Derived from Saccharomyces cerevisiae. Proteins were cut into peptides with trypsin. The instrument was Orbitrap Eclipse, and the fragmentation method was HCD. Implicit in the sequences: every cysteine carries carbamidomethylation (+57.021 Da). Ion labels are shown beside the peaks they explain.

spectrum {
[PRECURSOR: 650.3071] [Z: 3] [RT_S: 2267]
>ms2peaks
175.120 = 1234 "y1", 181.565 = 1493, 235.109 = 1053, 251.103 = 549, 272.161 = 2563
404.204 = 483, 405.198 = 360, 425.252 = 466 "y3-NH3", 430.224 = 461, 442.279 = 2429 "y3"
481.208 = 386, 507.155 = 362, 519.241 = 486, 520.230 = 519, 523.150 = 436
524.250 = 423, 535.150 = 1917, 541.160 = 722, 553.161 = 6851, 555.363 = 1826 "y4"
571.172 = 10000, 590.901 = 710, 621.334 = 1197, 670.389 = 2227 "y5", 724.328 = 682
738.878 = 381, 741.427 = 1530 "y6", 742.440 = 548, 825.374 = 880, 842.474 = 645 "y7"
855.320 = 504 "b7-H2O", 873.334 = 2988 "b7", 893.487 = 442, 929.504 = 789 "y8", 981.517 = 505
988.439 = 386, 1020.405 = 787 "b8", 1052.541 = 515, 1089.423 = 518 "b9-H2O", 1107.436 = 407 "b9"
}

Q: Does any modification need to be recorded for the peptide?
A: Yes (acetylation on K15).

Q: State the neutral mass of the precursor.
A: 1947.899 Da, i.e. (m/z − 1.00728) × 3.

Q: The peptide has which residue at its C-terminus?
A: R, that is, arginine.

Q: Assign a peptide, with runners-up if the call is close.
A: ENRDNEDFSTADLPK[Acetyl]R (very strong)

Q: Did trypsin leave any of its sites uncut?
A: Missed after R3; count 1.

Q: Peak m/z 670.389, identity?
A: The ion at m/z 670.389 is y5, corresponding to the last 5 residues (DLPKR), charge 1+.

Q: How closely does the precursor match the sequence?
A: Against the calculated m/z of 650.3047, the error is +3.7 ppm.